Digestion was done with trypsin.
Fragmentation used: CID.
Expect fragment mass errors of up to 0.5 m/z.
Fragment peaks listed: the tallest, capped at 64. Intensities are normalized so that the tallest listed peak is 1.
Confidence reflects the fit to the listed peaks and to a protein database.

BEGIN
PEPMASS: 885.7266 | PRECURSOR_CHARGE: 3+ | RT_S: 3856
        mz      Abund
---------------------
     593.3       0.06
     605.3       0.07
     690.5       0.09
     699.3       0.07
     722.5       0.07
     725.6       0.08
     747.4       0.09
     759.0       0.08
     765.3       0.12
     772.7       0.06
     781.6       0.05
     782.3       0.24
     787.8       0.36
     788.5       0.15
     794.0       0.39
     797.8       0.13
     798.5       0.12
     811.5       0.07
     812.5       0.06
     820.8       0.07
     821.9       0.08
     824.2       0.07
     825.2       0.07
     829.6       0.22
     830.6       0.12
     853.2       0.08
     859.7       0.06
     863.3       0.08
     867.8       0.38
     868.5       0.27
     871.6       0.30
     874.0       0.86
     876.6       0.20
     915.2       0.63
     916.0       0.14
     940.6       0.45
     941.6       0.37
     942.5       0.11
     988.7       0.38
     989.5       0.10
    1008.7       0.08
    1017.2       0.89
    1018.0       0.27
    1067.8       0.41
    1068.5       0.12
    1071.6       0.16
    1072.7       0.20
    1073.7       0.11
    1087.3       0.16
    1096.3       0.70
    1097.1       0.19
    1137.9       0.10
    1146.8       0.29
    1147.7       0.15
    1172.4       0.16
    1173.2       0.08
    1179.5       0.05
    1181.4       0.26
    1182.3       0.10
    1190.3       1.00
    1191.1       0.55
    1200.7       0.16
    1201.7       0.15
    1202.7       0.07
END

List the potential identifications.
FESTGTGFSFTNYNAHEMMQTVR
Posterior probability: 99%
Other contenders: -

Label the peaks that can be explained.
b6-H2O at 605.3; y11++ at 690.5; y12++ or y6-H2O at 747.4; y6 at 765.3; y21+++ at 794.0; y13++ at 797.8; y14++ at 871.6; y15++ at 915.2; y16++ at 988.7; y17++ at 1017.2; y18++ at 1067.8; y19++ at 1096.3; y20++ at 1146.8; y21++ at 1190.3

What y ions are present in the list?
y6, y11, y13, y14, y15, y16, y17, y18, y19, y20 and y21.

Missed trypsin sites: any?
No missed cleavages.